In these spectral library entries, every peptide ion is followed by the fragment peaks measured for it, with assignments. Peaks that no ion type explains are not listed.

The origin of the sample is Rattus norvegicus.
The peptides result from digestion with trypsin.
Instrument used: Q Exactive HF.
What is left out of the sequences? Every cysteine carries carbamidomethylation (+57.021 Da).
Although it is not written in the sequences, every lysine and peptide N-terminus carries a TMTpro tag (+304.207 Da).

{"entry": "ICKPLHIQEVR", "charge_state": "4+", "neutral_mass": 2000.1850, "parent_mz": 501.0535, "peaks": [[1010.63,100.0,"b3"],[1220.77,73.2,"b5"],[110.07,70.3,"imm H"],[644.37,62.4,"y5"],[781.43,58.1,"y6"],[991.57,54.9,"y8"],[531.29,47.4,"y4"],[274.19,34.8,"y2"],[1192.77,32.0,"a5"],[2001.19,28.2,"precursor"],[418.30,21.0,"b1"],[175.12,19.0,"y1"],[305.21,17.7,"tag ion"],[1357.83,17.3,"b6"],[894.51,15.3,"y7"],[982.64,14.2,"a3"],[1329.83,13.8,"a6"],[1583.90,11.9,"y10"],[578.33,9.2,"b2"],[403.23,8.1,"y3"],[223.16,7.0,"internal-LH-CO"],[1107.68,6.8,"b4"],[514.26,6.2,"y4-NH3"],[593.34,6.0,"internal-CK"],[251.15,5.3,"internal-LH"],[1423.87,4.5,"y9"],[1566.87,4.4,"y10-NH3"],[158.09,4.4,"y1-NH3"],[1598.97,4.4,"b8"],[257.16,3.9,"y2-NH3"],[513.28,3.8,"y4-H2O"],[974.54,3.6,"y8-NH3"],[242.15,3.5,"internal-IQ"],[390.30,3.0,"a1"],[764.40,3.0,"y6-NH3"],[1728.01,3.0,"b9"],[371.19,3.0,"internal-IQE"],[348.20,2.9,"internal-PLH"]]}
Confidence: very high

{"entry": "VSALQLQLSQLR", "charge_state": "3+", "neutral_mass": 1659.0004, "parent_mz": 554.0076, "peaks": [[562.35,100.0,"b3"],[744.44,56.3,"y6"],[675.44,55.0,"b4"],[616.38,48.0,"y5"],[857.52,47.5,"y7"],[803.49,41.0,"b5"],[503.29,34.5,"y4"],[491.31,20.5,"b2"],[727.41,15.6,"y6-NH3"],[544.34,15.2,"b3-H2O"],[404.28,13.4,"b1"],[175.12,13.2,"y1"],[242.15,12.4,"internal-LQ"],[985.58,11.4,"y8"],[534.36,9.9,"a3"],[968.55,9.9,"y8-NH3"],[726.43,8.9,"y6-H2O"],[473.30,8.8,"b2-H2O"],[916.58,6.5,"b6"],[647.44,5.9,"a4"],[416.26,5.4,"y3"],[288.20,5.3,"y2"],[271.18,4.6,"y2-NH3"],[775.50,4.4,"a5"],[214.15,4.0,"internal-LQ-CO"],[216.10,3.7,"internal-SQ"],[840.49,3.6,"y7-NH3"],[376.29,3.3,"a1"],[486.27,3.0,"y4-NH3"],[158.09,2.9,"y1-NH3"],[305.21,2.9,"tag ion"],[967.57,2.9,"y8-H2O"],[329.18,2.8,"internal-QLS"],[399.24,2.5,"y3-NH3"],[599.35,2.1,"y5-NH3"],[311.17,1.8,"internal-QLS-H2O"],[598.36,1.5,"y5-H2O"],[355.23,1.1,"internal-LQL"]]}
Confidence: very high